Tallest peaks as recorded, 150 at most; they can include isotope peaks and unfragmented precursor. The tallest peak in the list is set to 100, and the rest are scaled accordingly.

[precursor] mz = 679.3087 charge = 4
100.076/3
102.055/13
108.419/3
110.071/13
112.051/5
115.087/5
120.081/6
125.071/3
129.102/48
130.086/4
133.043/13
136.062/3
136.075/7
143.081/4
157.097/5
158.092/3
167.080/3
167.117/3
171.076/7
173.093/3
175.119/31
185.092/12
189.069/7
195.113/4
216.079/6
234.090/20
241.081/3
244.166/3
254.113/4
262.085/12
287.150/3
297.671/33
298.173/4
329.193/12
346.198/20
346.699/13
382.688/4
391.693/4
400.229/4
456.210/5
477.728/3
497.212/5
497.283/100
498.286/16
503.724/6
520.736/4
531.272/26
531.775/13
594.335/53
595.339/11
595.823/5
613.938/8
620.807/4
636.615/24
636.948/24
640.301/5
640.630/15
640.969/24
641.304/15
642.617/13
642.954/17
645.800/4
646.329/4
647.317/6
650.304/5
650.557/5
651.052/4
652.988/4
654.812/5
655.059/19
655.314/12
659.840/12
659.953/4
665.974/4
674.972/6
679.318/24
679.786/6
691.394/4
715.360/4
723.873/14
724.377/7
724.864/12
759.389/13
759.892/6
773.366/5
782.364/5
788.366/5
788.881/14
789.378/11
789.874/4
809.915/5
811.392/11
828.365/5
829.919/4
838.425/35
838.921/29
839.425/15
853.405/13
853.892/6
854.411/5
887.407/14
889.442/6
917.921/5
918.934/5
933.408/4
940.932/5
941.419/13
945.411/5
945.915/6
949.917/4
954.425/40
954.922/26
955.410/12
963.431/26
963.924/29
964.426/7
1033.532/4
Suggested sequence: SPS(+79.97)RDKEEEEEERPGTSPPPAPGR
Estimated confidence: 70%
Other candidates: S(+79.97)PSRDKEEEEEERPGTSPPPAPGR 25%
Source protein: Very large A-kinase anchor protein (CRYBG3, Q68DQ2)
Taxon: Homo sapiens
Measured neutral mass: 2713.206 Da
What each peak is under the best match: 102.055 = Imm-E | 157.097 = a2 | 158.092 = y1-NH3 | 167.080 = b2-H2O | 167.117 = internal PP-CO | 175.119 = y1 | 185.092 = b2 | 195.113 = internal PP | 254.113 = b3-H3PO4 | 297.671 = y6^2 | 298.173 = y6^2 iso1 | 329.193 = y3 | 346.198 = y7^2 | 346.699 = y7^2 iso1 | 391.693 = b7-H3PO4^2 | 400.229 = y4 | 456.210 = b8-H3PO4^2 | 497.283 = y5 | 498.286 = y5 iso1 | 520.736 = b9-H3PO4^2 | 594.335 = y6 | 595.339 = y6 iso1 | 654.812 = prec-H3PO4^4 | 655.314 = y18^3 | 659.840 = y13^2 | 691.394 = y7 | 715.360 = y14-H2O^2 | 782.364 = b7-H3PO4 | 788.366 = y21^3 | 788.881 = y15^2 | 789.378 = y15^2 iso1 | 789.874 = y15^2 iso2 | 828.365 = b22^3 | 853.405 = y16^2 | 917.921 = y17^2 | 963.431 = b17-H3PO4^2 | 1033.532 = y11

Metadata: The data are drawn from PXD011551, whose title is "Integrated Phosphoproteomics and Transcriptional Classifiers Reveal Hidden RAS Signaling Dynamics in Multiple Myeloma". Sampled organism(s): Homo sapiens. Experimental condition: health: multiple myeloma; strain: AMO-1; extract: phosphopeptide enrichment (Fe3+-IMAC). For digestion, trypsin was used. The instrument in this experiment was Q Exactive Plus; ions were fragmented by HCD.